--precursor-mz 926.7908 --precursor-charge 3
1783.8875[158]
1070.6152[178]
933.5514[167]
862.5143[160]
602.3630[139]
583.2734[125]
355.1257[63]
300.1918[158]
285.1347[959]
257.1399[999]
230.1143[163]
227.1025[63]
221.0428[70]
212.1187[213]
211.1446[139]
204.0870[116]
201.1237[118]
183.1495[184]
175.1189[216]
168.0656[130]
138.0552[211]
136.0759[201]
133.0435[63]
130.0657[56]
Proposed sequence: HFPLEQDQPEEQTEHAFINVLTR [fairly high, 90%]
Mods: none; Calculated mass: 2777.3409 Da; Precursor mass error: +3.5 ppm; Intensity explained: 72%; Cleavages seen: 7 of 22; From protein: Fatty acid synthase (FASN, F7DDN1); Residues: 1598-1620; Neutral mass: 2777.351 Da; Order not shown by the fragments: H1-F2, P3-Q8, P9-E14, F17-I18, N19-T22
Fragment annotation: 175.12 y1; 183.15 int(PL-CO); 211.14 int(PL); 227.10 int(PE); 230.11 int(QT); 257.14 a2; 285.13 b2; 583.27 int(PLEQD); 602.36 y5; 862.51 y7; 933.55 y8; 1070.62 y9; 1783.89 y15

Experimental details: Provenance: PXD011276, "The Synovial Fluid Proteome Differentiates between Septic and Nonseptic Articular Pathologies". Taxon: Equus caballus. The study profiles the equine synovial fluid proteome to find protein markers that separate septic from non-septic joint disease, and osteoarthritis from osteochondrosis. Synovial fluid from clinically diagnosed horses and from healthy abattoir joints was compared by label-free quantitative proteomics. The runs here cover the healthy, osteoarthritis and osteochondrosis groups. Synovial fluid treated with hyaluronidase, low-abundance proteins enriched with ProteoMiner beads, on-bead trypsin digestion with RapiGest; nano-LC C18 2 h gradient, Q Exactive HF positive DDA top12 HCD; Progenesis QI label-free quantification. Experimental condition: material: synovial fluid; health: healthy; collection: post mortem, abattoir; extract: ProteoMiner low-abundance protein enrichment, on-bead tryptic digest. enzyme=trypsin.